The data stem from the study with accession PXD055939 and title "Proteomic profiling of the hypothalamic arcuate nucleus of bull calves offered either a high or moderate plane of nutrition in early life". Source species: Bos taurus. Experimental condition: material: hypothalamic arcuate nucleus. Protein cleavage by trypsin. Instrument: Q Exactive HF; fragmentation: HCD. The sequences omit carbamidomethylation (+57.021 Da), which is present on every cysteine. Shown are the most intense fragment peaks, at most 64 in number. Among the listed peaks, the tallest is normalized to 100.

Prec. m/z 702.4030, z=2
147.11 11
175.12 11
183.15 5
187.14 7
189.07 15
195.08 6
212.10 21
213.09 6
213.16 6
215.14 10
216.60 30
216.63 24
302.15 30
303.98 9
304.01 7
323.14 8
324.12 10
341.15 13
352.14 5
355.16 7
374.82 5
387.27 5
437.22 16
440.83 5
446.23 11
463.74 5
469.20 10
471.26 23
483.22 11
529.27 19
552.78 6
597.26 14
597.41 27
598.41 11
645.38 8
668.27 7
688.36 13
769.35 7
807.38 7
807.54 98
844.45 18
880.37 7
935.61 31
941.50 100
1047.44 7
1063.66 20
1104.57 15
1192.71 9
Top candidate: NPEQQPIPLVLR 99%
PTMs: none
Elemental formula: C63H106N18O18
Calculated monoisotopic mass: 1402.7932 Da
Error: -1.3 ppm
Backbone bonds with an ion: 8 of 11
Protein: Rho GTPase activating protein 1 (ARHGAP1, A0AAA9SMB1)
Protein's organism: Bos taurus
Order taken from the database: P6-I7, P8-L9, V10-L11
Peak identities: y1 at 175.12, b2-17 at 195.08, b2 at 212.10, b3-18 at 323.14, b3-17 at 324.12, b3 at 341.15, internal PEQ at 355.16, y3 at 387.27, b4 at 469.20, internal PEQQ at 483.22, b5 at 597.26, y5 at 597.41, y11^2 at 645.38, y7 at 807.54, y8 at 935.61, y9 at 1063.66, y10 at 1192.71
Looks chimeric with: MGLYPGVLEPSSR/2 at m/z 703.36, with b2 at 189.07, b3 at 302.15, y4 at 446.23, y6 at 688.36, y8 at 844.45, y9 at 941.50, y10 at 1104.57